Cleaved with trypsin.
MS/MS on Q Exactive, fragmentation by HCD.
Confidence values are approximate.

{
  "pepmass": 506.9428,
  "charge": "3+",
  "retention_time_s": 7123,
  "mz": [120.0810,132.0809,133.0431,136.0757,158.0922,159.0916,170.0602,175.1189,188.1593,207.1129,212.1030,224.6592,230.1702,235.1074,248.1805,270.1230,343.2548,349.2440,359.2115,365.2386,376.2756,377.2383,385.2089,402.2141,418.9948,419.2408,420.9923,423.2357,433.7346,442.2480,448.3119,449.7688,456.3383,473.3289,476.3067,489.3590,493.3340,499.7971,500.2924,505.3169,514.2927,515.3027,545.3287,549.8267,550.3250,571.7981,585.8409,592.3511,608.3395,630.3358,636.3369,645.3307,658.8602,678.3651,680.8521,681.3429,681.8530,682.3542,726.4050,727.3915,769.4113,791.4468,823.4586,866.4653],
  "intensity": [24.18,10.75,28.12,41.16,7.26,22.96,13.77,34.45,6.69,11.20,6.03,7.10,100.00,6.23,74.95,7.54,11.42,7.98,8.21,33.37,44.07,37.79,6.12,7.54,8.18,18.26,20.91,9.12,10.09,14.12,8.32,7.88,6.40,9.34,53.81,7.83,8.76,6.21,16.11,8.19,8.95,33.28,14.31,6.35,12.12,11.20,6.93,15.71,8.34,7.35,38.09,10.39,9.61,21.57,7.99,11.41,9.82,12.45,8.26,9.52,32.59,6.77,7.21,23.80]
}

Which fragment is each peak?
175.1189 [y1 +R] | 419.2408 [y3 +PF] | 442.2480 [y7^2] | 571.7981 [y9^2 +VC[Carbamidomethyl]] | 377.2383 [b1 +[TMT6plex]-F] | 476.3067 [b2 +V] | 636.3369 [b3 +C[Carbamidomethyl]] | 158.0922 [y1-NH3] | 402.2141 [y3-NH3] | 769.4113 [y6-NH3] | 385.2089 [y6-NH3^2] | 866.4653 [y7-NH3] | 433.7346 [y7-NH3^2] | 349.2440 [a1] | 448.3119 [a2] | 608.3395 [a3] | 120.0810 [immonium F] | 133.0431 [immonium C(cam)] | 230.1702 [intact tag]

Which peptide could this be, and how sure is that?
[TMT6plex]-FVC[Carbamidomethyl]PPNRPFR (prob. 95%)

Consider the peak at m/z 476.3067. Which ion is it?
The m/z 476.3067 peak is b2, meaning the first 2 residues (FV), charge 1+.